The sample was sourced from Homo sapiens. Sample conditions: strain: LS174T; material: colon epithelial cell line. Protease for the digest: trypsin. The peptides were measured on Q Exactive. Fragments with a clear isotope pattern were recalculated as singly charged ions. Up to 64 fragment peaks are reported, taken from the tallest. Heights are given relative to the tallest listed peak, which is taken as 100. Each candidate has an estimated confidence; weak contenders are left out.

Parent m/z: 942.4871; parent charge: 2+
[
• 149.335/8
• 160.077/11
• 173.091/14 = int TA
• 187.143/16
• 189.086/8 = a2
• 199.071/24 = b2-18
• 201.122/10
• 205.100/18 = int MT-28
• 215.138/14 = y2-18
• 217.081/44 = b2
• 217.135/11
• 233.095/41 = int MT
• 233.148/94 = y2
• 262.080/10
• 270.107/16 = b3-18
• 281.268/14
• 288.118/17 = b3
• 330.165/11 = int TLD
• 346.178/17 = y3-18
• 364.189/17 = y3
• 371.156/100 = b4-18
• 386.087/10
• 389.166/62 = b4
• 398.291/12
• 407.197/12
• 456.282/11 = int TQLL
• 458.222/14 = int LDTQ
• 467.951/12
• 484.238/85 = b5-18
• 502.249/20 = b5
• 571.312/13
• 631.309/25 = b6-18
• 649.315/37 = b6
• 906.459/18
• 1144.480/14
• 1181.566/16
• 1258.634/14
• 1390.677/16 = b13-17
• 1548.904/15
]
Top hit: DTATLFSTLDTQLLMTL
Confidence in the match: 90%
Modified residues: none
Theoretical neutral mass: 1882.9598 Da
Precursor error: -0.1 ppm
Explained intensity: 76%
Bonds covered: 7 of 16
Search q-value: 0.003
Protein match: Serine/threonine-protein kinase/endoribonuclease IRE2 (ERN2, Q76MJ5)
Protein positions: 272-288
Order taken from the database: D1-T2, S7-L14, T16-L17